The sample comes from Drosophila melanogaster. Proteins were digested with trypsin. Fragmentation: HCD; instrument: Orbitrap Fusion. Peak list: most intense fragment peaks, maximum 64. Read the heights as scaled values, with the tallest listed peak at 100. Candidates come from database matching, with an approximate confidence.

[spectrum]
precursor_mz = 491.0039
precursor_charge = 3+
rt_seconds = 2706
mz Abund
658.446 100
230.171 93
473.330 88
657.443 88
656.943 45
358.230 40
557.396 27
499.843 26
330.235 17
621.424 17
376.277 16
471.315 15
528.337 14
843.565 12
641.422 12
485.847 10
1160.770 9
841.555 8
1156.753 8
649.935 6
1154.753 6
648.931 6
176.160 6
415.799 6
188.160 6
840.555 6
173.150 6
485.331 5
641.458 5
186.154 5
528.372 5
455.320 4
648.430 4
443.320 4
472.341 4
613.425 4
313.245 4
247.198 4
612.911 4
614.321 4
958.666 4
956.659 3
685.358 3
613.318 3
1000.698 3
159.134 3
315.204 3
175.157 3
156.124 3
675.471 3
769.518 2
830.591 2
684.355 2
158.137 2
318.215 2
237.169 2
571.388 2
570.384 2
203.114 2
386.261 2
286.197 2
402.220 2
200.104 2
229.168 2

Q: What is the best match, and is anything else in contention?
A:
- (+229.16)-QLGLK(+229.16)PK(+229.16) (confident, 99%)

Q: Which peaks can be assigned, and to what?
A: 230.171 intact tag | 237.169 y2++ | 330.235 a1+ | 358.230 b1+ | 376.277 y1+ | 415.799 y3++ | 443.320 a2+ | 455.320 y2-H2O+ | 471.315 b2+ | 472.341 y4++ | 473.330 y2+ | 485.331 p-NH3+++ | 499.843 b5++ | 528.337 b3+ | 528.372 int GLK(+229.16) | 557.396 y6++ | 613.425 a4+ | 641.422 b4+ | 641.458 int LGLK(+229.16) | 830.591 y3+ | 1000.698 y5+

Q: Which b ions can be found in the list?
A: b1, b2, b3, b4 and b5.

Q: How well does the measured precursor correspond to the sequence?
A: Error -0.2 ppm vs. calculated m/z 491.0040.

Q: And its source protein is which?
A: acetyl-CoA C-acyltransferase (Mtpbeta, O77466), residues 319 to 325.